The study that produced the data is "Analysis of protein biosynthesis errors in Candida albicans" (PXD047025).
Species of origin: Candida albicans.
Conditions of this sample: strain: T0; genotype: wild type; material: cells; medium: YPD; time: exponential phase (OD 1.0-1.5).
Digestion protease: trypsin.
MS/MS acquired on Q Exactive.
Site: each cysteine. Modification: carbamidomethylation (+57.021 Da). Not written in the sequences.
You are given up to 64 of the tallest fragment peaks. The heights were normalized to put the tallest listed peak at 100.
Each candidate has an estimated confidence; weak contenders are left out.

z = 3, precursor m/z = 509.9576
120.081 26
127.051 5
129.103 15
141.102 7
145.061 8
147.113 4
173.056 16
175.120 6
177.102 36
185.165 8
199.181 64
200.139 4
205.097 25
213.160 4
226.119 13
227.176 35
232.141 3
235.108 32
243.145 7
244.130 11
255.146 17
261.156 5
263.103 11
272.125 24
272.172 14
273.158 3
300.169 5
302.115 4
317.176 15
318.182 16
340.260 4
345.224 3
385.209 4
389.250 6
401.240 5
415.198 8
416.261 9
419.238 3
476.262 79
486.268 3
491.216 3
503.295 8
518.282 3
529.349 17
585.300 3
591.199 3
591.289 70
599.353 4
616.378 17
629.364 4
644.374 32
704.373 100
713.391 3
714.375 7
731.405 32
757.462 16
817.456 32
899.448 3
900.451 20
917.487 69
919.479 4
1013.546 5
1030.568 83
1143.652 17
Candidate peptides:
* DGVIILWDLNKNK, near certain, 99%
Modifications: none | Calculated mass: 1526.8457 Da | Share of listed intensity explained: 34% | Protein: Small ribosomal subunit protein RACK1 (ASC1, P83774) | Taxon: Candida albicans | Measured neutral mass: 1526.851 Da | Order not fixed by the main ion series: D1-G2
Marked peaks:
129.103,y1-H2O
145.061,a2
147.113,y1
173.056,b2
243.145,y2-H2O
244.130,a3
261.156,y2
272.125,b3
340.260,internal IIL
385.209,b4
389.250,y3
415.198,internal LWD
486.268,y4-NH3
503.295,y4
599.353,y5-NH3
616.378,y5
713.391,y6-H2O
714.375,y6-NH3
731.405,y6
900.451,y7-NH3
917.487,y7
1013.546,y8-NH3
1030.568,y8
1143.652,y9